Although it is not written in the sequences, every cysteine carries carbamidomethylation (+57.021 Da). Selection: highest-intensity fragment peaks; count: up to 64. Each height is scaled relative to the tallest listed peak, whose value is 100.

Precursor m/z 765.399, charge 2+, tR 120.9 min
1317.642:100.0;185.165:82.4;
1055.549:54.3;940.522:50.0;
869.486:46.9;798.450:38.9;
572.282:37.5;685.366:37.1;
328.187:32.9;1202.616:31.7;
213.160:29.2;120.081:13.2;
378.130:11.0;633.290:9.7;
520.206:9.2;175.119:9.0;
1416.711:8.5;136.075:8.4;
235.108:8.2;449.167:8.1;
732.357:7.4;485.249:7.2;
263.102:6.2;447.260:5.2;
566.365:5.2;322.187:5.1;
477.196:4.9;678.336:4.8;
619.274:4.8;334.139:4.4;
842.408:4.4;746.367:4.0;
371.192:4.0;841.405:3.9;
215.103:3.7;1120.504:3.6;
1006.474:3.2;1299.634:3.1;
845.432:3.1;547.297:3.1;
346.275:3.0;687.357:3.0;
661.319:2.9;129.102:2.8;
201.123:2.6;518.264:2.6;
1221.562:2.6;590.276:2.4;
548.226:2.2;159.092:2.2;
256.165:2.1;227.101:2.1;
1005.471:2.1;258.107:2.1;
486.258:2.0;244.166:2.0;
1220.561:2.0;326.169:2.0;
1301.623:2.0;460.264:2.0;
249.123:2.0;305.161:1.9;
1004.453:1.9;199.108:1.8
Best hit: IVDFDAALISYFR, highly likely
PTMs: none; Chemical formula: C73H108N16O20; Calculated monoisotopic mass: 1528.7926 Da; Share of listed intensity explained: 87%; Bonds covered: 12 of 12; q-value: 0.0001; Measured neutral mass: 1528.783 Da
Annotation: 1317.642 is y11 | 185.165 is a2 | 1055.549 is y9 | 940.522 is y8 | 869.486 is y7 | 798.450 is y6 | 572.282 is y4 | 685.366 is y5 | 328.187 is b3 | 1202.616 is y10 | 213.160 is b2 | 120.081 is imm. F | 378.130 is int. DFD | 175.119 is y1 | 1416.711 is y12 | 136.075 is imm. Y | 235.108 is int. DF-CO | 449.167 is int. DFDA | 732.357 is b7 | 485.249 is y3 | 263.102 is int. DF | 322.187 is y2 | 477.196 is int. VDFD | 334.139 is int. FDA | 371.192 is int. DAAL | 215.103 is int. VD | 1299.634 is y11-H2O | 845.432 is b8 | 661.319 is b6 | 201.123 is int. IS | 590.276 is b5 | 256.165 is int. AAL | 258.107 is int. DAA | 305.161 is y2-NH3

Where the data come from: The protease here was trypsin. The spectra come from LTQ Orbitrap, and fragmentation was by HCD.